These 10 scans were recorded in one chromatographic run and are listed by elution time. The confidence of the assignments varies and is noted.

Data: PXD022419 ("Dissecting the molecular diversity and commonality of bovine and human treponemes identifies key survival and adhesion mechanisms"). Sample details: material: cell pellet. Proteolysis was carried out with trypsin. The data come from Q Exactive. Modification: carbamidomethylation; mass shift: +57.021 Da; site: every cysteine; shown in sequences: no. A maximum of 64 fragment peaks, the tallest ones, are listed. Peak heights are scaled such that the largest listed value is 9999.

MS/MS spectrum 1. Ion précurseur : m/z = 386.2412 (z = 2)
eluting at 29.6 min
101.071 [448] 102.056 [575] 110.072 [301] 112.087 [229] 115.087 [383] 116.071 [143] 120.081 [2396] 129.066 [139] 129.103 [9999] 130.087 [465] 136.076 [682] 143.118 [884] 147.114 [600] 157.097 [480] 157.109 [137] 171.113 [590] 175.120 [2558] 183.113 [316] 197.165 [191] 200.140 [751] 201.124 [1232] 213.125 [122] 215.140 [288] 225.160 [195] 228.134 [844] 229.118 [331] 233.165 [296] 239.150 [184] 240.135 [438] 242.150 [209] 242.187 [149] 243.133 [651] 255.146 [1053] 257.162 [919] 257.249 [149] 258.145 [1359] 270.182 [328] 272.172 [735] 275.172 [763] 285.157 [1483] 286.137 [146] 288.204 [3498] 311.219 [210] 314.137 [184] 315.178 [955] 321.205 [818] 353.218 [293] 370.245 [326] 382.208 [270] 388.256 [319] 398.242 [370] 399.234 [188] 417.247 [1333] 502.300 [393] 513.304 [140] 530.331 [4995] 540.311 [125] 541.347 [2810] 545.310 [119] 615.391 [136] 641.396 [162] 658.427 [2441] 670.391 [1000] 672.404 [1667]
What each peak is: imm Q = 101.071 | a2 = 129.103 | y1-NH3 = 130.087 | y1 = 147.114 | b2 = 157.097 | a3 = 242.187 | y2-H2O = 257.162 | y2-NH3 = 258.145 | b3 = 270.182 | y2 = 275.172 | GLN internal = 285.157 | y3-H2O = 370.245 | y3 = 388.256 | GLNI internal = 398.242 | y4 = 502.300 | y6 = 672.404
Possible sequences:
1. VGLNIQK [very strong]
Neutral mass: 770.468 Da

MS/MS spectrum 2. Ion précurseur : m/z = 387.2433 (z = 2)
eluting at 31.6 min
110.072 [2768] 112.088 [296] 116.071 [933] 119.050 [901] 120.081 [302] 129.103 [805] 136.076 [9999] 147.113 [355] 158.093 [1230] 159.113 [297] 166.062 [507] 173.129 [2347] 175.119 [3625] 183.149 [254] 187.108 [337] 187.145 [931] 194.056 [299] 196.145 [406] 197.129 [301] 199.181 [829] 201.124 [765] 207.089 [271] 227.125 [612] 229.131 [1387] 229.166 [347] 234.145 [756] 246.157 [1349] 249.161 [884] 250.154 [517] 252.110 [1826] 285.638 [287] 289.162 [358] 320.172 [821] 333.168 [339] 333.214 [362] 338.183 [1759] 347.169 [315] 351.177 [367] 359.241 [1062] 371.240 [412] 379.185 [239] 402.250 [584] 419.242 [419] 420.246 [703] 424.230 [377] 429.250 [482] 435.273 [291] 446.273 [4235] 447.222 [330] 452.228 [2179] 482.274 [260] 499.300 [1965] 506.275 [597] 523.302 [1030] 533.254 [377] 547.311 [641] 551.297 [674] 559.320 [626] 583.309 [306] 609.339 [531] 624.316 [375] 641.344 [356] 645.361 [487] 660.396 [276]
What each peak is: y1-H2O = 129.103 | y1 = 147.113 | a2 = 199.181 | y2 = 234.145 | y3 = 333.214 | y5 = 547.311 | y6 = 660.396
Possible sequences:
1. IIVDVSK [strong]
Neutral mass: 772.472 Da
Probable co-eluting peptide: SIHNVYSLAR, 3+, precursor 387.21. Ions: y1 = 175.119 | b2 = 201.124 | y2 = 246.157 | b3 = 338.183 | y3 = 359.241 | y4 = 446.273 | b4 = 452.228 | b5 = 551.297 | y5 = 609.339

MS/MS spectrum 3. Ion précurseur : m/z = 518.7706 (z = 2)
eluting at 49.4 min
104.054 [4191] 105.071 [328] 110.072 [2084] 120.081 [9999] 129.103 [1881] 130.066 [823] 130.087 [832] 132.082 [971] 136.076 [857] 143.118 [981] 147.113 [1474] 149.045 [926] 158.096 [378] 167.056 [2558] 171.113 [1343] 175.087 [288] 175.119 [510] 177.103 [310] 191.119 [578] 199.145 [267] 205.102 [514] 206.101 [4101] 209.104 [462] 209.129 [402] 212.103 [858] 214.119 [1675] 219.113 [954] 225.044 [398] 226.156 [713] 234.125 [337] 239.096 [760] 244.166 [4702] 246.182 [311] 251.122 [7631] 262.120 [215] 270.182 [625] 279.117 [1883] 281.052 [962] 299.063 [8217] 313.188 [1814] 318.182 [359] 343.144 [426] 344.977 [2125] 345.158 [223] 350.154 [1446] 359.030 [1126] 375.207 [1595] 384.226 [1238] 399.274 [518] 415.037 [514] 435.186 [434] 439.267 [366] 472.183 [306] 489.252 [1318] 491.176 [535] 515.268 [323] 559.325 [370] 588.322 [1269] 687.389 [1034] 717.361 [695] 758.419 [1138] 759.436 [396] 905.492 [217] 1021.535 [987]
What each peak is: imm M = 104.054 | imm F = 120.081 | y1-H2O = 129.103 | y1-NH3 = 130.087 | AV-CO internal = 143.118 | y1 = 147.113 | AV internal = 171.113 | FA-CO internal = 191.119 | VV internal = 199.145 | VN internal = 214.119 | FA internal = 219.113 | y2-H2O = 226.156 | y2 = 244.166 | a2 = 251.122 | AVV internal = 270.182 | b2 = 279.117 | VVN internal = 313.188 | FAV internal = 318.182 | NMP internal = 343.144 | VNM internal = 345.158 | b3 = 350.154 | y3 = 375.207 | AVVN internal = 384.226 | y4 = 489.252 | y5 = 588.322 | y6 = 687.389 | y7 = 758.419 | y8 = 905.492
Possible sequences:
1. MFAVVNMPK [very strong]
Neutral mass: 1035.527 Da

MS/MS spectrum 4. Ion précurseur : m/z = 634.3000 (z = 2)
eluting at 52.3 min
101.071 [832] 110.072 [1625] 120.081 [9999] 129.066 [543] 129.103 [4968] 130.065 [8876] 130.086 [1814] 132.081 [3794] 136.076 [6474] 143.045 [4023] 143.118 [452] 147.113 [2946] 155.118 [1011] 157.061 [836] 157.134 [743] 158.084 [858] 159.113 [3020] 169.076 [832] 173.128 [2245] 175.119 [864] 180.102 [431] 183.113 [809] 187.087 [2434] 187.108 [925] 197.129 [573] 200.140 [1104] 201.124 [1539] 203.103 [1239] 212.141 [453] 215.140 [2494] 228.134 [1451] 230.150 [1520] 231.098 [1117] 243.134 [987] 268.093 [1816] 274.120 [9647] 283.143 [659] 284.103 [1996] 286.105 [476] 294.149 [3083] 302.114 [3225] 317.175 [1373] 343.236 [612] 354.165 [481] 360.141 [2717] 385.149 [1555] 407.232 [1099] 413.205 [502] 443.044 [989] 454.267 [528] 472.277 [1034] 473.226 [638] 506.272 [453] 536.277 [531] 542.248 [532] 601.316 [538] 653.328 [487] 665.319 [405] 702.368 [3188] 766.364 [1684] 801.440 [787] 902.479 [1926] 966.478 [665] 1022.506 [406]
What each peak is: y1-H2O = 129.103 | y1-NH3 = 130.086 | y1 = 147.113 | y2-CH4SO = 230.150 | a2 = 274.120 | b2-H2O = 284.103 | y2 = 294.149 | b2 = 302.114 | y3-CH4SO = 343.236 | TEE internal = 360.141 | b3-H2O = 385.149 | y3 = 407.232 | y4-CH4SO = 472.277 | TEEL internal = 473.226 | y4 = 536.277 | y5-CH4SO = 601.316 | y5 = 665.319 | y6-CH4SO = 702.368 | y6 = 766.364 | y7-CH4SO = 801.440 | y8-CH4SO = 902.479 | y8 = 966.478
Possible sequences:
1. DWTVTEELM[+15.9949]K [very strong]
Neutral mass: 1266.585 Da

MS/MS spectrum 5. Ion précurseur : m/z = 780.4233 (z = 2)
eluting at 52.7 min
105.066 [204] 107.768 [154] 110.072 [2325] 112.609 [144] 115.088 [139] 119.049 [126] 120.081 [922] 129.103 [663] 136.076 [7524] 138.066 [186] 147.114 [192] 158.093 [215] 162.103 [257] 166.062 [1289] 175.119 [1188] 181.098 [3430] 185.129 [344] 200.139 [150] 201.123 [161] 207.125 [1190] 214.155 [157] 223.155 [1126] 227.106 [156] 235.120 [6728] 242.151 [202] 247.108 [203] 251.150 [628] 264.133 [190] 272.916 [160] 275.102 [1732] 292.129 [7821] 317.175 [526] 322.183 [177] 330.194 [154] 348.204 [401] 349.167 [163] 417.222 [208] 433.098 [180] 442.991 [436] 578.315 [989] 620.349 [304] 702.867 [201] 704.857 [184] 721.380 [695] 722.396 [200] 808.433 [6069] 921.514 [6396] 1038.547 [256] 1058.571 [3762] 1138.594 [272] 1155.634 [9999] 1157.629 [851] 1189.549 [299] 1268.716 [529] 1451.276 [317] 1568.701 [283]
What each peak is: imm H = 110.072 | imm F = 120.081 | imm Y = 136.076 | y1-NH3 = 158.093 | y1 = 175.119 | IS internal = 201.123 | PH-CO internal = 207.125 | QI-CO internal = 214.155 | HI-CO internal = 223.155 | PH internal = 235.120 | QI internal = 242.151 | HI internal = 251.150 | a2 = 264.133 | b2-NH3 = 275.102 | b2 = 292.129 | y2 = 322.183 | IPH internal = 348.204 | y10++ = 578.315 | y5 = 620.349 | y7 = 808.433 | y8 = 921.514 | y9 = 1058.571 | y10-NH3 = 1138.594 | y10 = 1155.634 | y11 = 1268.716
Possible sequences:
1. YQIPHISTGQIFR [very strong]
Neutral mass: 1558.832 Da

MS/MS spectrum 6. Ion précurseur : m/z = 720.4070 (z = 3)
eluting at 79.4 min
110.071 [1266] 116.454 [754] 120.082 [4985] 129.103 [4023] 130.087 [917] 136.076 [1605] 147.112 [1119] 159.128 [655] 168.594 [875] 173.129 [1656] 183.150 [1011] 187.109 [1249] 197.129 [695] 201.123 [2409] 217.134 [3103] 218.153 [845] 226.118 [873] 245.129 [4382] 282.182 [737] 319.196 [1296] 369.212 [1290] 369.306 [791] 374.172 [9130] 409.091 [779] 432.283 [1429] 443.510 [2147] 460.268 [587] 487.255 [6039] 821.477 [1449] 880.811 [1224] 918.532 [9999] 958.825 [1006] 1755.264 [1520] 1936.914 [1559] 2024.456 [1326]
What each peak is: imm F = 120.082 | y1-H2O = 129.103 | y1-NH3 = 130.087 | y1 = 147.112 | b2 = 187.109 | y2-NH3 = 201.123 | y2 = 218.153 | b3-H2O = 282.182 | y3 = 319.196 | b4-H2O = 369.212 | PFE internal = 374.172 | y4 = 432.283 | IPFE internal = 487.255 | y7 = 821.477 | y8 = 918.532
Possible sequences:
1. VSISINGADIGTIPFEIITAK [strong]
Neutral mass: 2158.199 Da

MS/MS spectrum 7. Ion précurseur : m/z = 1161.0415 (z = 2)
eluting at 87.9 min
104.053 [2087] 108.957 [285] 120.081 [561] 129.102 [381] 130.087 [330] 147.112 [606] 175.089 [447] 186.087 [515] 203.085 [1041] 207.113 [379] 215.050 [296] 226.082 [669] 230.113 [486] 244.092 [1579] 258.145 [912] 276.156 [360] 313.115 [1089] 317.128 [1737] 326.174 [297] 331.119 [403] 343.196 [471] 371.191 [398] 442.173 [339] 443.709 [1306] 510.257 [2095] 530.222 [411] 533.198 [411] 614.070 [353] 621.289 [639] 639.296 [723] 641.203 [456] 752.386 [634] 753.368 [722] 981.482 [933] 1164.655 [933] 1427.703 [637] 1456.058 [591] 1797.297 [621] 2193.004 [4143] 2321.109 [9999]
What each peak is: imm M = 104.053 | imm F = 120.081 | y1-H2O = 129.102 | y1-NH3 = 130.087 | y1 = 147.112 | a2 = 175.089 | b2 = 203.085 | y2-H2O = 258.145 | y2 = 276.156 | b3 = 317.128 | LTQ internal = 343.196 | QLE internal = 371.191 | y4 = 510.257 | b5 = 533.198 | y5-H2O = 621.289 | y5 = 639.296 | y6 = 752.386 | y8 = 981.482
Possible sequences:
1. MANESFTLSDMLTQLESFEK [strong]
Neutral mass: 2320.068 Da

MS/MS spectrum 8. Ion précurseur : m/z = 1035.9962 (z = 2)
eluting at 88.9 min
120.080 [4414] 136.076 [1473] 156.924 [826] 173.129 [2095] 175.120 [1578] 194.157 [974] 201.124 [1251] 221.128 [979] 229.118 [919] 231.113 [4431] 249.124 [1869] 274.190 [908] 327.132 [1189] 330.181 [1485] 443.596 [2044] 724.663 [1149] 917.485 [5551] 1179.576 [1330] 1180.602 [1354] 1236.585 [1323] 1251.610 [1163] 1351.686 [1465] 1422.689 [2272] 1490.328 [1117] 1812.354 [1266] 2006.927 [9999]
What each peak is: imm F = 120.080 | imm Y = 136.076 | TV-CO internal = 173.129 | y1 = 175.120 | TV internal = 201.124 | a2 = 221.128 | VE internal = 229.118 | b2-H2O = 231.113 | b2 = 249.124 | y2 = 274.190 | b3-H2O = 330.181 | y7 = 917.485 | y9 = 1179.576 | y11 = 1351.686 | y12 = 1422.689
Possible sequences:
1. FTVEGDATAFDYFVAYVR [strong]
Neutral mass: 2069.978 Da

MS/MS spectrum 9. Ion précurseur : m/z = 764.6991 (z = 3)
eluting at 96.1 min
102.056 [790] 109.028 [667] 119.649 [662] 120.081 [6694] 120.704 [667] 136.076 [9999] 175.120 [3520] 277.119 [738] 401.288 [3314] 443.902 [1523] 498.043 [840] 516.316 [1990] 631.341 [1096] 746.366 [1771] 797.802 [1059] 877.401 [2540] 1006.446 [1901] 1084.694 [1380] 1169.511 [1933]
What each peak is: imm E = 102.056 | imm F = 120.081 | imm Y = 136.076 | y1 = 175.120 | FE internal = 277.119 | y3 = 401.288 | y4 = 516.316 | y5 = 631.341 | y6 = 746.366 | y7 = 877.401 | y8 = 1006.446 | y9 = 1169.511
Possible sequences:
1. TTIGDFVFEIYEMDDDLIR [strong]
Neutral mass: 2291.075 Da

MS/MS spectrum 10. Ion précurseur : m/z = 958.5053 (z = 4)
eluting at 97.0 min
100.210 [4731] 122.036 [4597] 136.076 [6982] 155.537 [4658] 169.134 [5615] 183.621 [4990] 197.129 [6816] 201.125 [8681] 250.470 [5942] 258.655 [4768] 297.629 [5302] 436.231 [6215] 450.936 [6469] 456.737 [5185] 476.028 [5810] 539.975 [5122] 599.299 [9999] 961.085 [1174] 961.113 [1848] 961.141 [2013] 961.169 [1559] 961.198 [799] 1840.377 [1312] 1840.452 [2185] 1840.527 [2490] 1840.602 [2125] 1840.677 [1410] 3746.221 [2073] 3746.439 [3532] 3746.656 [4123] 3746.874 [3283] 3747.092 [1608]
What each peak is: imm Y = 136.076 | b2 = 201.125 | y3 = 436.231 | y4 = 599.299
Possible sequences:
1. TVNILQDIAEGAGDLTVALPVTGNDEVTQLAIYFNR [weak]
Neutral mass: 3829.992 Da